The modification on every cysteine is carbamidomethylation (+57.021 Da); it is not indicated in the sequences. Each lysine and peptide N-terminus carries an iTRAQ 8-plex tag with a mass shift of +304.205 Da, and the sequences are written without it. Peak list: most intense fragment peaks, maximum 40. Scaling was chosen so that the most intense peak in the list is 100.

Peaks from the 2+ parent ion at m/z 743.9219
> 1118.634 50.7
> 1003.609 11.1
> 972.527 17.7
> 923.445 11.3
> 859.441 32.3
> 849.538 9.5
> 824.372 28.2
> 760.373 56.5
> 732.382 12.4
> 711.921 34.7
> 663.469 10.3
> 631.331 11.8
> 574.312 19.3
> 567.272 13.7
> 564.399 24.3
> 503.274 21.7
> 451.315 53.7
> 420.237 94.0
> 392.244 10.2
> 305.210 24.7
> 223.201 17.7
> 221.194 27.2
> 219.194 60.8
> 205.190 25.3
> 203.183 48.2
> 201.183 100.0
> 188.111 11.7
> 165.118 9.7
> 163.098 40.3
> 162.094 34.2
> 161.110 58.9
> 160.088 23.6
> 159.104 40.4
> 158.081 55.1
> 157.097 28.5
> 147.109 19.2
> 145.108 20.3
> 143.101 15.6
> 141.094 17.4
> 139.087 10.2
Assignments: y(1) 451.315, y(2) 564.399, y(3) 663.469, y(5) 849.538, b(1) 420.237, b(2) 567.272, b(5) 824.372, b(6) 923.445, y(7)-64 1003.609, b(2)-64 503.274, b(3)-64 574.312, b(4)-64 631.331, b(5)-64 760.373, b(6)-64 859.441, b(7)-64 972.527, a(1) 392.244, precursor-64^2+ 711.921, tag ion 305.210
Sequence: DM(+15.99)AGEVLK
Assignment confidence: 99%
PTMs: oxidation on M2
Chemical formula: C50[13C]14H111N15[15N]2O20S
Calculated mass: 1485.8322 Da
Error: -2.0 ppm
Bonds covered: 6 of 7
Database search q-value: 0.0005
Species: Phaeodactylum tricornutum
Order taken from the database: G4-E5

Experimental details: Sample from Phaeodactylum tricornutum. Protein digestion was performed with trypsin. What were the spectra measured on? LTQ Orbitrap Velos.